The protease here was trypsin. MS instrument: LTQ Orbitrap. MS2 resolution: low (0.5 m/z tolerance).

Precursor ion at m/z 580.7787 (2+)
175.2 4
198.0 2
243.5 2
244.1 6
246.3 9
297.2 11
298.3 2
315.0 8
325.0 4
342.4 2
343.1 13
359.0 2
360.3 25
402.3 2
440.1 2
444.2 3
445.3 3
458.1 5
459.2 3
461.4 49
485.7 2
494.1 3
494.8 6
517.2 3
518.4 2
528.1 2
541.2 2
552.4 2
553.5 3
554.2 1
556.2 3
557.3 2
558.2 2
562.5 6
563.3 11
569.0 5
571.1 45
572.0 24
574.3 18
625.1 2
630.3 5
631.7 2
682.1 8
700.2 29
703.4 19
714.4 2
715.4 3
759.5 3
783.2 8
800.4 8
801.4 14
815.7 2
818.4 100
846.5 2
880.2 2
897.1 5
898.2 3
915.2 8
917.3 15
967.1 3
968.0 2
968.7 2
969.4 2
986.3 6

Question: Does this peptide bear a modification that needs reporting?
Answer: No, there is none to report.

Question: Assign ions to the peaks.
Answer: 175.2 y1 +R, 246.3 y2 +A, 360.3 y3 +N, 461.4 y4 +T, 574.3 y5 +L, 703.4 y6 +E, 818.4 y7 +D, 917.3 y8 +V, 494.8 y9^2+ +A, 244.1 b3 +GDA, 343.1 b4 +V, 458.1 b5 +D, 700.2 b7 +EL, 801.4 b8 +T, 986.3 b10 +NA, 444.2 y4-NH3, 556.2 y5-H2O, 800.4 y7-H2O, 440.1 b5-H2O, 682.1 b7-H2O, 783.2 b8-H2O, 969.4 b10-NH3, 315.0 a4

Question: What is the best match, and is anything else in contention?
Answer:
#1 GDAVDELTNAR, probability 0.99

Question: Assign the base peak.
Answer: The annotation at m/z 818.4 is y7, which stands for the last 7 residues (DELTNAR), charge 1+.

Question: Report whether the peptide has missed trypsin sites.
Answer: Missed sites: 0.

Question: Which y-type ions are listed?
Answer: y1, y2, y3, y4, y5, y6, y7, y8 and y9.